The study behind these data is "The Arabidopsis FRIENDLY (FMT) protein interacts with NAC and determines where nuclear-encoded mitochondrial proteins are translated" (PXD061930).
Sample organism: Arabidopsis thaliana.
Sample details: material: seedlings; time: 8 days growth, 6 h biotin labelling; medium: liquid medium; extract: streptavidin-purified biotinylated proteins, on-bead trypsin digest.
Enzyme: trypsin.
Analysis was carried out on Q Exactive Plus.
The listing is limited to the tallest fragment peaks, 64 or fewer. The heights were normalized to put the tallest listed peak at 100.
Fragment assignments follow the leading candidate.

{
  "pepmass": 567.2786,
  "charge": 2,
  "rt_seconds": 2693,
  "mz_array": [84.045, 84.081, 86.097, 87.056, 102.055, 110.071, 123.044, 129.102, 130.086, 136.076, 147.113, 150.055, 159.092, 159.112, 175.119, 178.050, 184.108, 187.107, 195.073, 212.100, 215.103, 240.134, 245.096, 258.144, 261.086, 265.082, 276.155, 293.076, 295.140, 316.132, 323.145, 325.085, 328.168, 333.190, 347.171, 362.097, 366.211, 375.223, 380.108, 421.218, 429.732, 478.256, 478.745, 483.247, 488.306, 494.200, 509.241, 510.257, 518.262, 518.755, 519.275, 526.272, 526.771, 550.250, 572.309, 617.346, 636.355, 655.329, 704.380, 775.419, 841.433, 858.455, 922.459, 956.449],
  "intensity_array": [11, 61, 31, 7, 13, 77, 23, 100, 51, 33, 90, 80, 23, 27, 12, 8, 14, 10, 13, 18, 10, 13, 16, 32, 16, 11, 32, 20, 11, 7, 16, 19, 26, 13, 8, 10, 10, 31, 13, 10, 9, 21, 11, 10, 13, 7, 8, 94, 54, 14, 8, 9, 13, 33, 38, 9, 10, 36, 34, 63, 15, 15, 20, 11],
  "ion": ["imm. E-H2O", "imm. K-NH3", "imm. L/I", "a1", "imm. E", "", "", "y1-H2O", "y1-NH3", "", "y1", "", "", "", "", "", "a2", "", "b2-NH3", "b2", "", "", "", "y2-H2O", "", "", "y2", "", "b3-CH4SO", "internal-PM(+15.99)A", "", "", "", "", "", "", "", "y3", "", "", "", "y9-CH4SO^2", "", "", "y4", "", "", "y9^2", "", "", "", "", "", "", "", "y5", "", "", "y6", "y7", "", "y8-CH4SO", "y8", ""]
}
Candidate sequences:
- NPM(+15.99)ASEIVEK, 99%
Theoretical neutral mass: 1132.5434 Da
Matched intensity: 50%
Bonds covered: 9 of 9
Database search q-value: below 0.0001
Precursor neutral mass: 1132.543 Da